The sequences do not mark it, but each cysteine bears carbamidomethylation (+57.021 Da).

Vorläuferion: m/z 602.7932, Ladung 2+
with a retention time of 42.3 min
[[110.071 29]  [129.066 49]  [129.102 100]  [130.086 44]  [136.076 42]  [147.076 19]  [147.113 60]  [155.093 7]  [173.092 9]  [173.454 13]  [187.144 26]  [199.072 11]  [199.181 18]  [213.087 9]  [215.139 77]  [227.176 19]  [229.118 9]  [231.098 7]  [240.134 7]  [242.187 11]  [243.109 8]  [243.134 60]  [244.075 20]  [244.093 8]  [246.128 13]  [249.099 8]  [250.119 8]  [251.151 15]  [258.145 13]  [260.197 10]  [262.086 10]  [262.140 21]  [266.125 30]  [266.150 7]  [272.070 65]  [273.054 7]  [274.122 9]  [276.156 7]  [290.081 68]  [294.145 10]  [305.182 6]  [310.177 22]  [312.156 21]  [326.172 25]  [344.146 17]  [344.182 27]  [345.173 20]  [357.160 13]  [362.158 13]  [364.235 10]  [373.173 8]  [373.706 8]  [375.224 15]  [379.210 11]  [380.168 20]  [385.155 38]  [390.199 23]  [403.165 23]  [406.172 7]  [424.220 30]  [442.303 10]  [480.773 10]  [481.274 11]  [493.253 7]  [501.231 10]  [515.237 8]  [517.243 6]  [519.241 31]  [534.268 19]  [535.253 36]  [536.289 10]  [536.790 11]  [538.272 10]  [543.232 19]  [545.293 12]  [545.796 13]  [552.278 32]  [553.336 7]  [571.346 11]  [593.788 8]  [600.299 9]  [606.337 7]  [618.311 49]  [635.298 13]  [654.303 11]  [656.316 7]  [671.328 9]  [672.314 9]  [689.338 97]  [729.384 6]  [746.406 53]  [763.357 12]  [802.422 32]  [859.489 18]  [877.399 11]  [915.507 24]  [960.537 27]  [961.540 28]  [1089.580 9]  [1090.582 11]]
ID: ECLIHQNYK - high
Mass error: +1.0 ppm
Bonds covered: 8 of 8
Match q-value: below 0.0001
Precursor neutral mass: 1203.572 Da
Ions assigned: 110.071: imm. H; 129.102: y1-H2O; 130.086: y1-NH3; 136.076: imm. Y; 147.113: y1; 262.086: a2; 272.070: b2-H2O; 290.081: b2; 310.177: y2; 345.173: y5²⁺; 364.235: int(LIH); 379.210: int(IHQ); 380.168: int(HQN); 385.155: b3-H2O; 403.165: b3; 406.172: int(QNY); 424.220: y3; 493.253: int(IHQN); 534.268: y4-H2O; 535.253: y4-NH3; 538.272: y8²⁺; 543.232: int(HQNY); 552.278: y4; 593.788: precursor-H2O²⁺; 635.298: b5-H2O; 672.314: y5-NH3; 689.338: y5; 763.357: b6-H2O; 802.422: y6; 877.399: b7-H2O; 915.507: y7
Probably mixed in: IETLKVENEK (2+), giving 243.134: b2; 276.156: y2; 344.182: b3; 390.199: y3; 519.241: y4; 618.311: y5; 746.406: y6; 859.489: y7; 960.537: y8; 1089.580: y9

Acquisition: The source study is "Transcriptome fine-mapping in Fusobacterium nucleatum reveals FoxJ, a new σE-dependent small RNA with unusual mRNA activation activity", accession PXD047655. This sample is of Fusobacterium nucleatum subsp. nucleatum ATCC 23726 origin. Sample conditions: strain: ATCC 23726; material: cells; genome: NZ_CP028109.1. The protease here was trypsin. Acquired on Orbitrap Fusion with HCD.